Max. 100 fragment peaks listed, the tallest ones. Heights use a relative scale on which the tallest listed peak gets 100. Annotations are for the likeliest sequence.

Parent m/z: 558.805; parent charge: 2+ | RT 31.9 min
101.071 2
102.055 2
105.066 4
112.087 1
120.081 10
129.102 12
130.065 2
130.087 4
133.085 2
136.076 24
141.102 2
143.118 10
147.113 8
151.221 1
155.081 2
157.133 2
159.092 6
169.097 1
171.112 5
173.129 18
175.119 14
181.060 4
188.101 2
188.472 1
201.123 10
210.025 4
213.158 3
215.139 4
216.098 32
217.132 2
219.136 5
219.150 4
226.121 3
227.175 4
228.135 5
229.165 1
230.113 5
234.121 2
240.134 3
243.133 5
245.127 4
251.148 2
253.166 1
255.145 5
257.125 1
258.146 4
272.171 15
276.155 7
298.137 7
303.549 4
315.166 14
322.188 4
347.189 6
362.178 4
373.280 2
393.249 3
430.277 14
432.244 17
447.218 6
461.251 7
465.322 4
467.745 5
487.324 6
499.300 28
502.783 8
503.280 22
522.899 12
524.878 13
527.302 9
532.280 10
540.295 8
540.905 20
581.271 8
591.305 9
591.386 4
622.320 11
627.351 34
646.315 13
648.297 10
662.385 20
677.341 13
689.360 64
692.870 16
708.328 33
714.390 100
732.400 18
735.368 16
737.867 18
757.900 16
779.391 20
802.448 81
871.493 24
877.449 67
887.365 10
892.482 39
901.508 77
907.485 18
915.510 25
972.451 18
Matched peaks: 802.448: y7, 901.508: y8, 689.360: y6, 216.098: b2, 503.280: y5, 432.244: y4, 315.166: b3, 129.102: y1-H2O, 147.113: y1, 276.155: y2, 298.137: b3-NH3, 159.092: imm. W, 228.135: int(AGV), 258.146: y2-H2O, 130.087: y1-NH3, 102.055: imm. E, 188.101: a2, 101.071: imm. Q
Call: SQVLWAGVEK, 99%
Molecular formula: C51H81N13O15
Calculated monoisotopic mass: 1115.5975 Da
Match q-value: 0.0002
Source protein: Amine oxidase domain-containing protein (CHLRE_16g674950v5, A8J3K3)
Location: 455-464
Protein's organism: Chlamydomonas reinhardtii
Observed mass: 1115.595 Da

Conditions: Biological source: Chlamydomonas reinhardtii. Conditions of this sample: material: cells, membrane-enriched pellet; treatment: UV-B; time: 16 h; medium: High Salt Medium. Proteolysis: trypsin. Instrument = Q Exactive HF.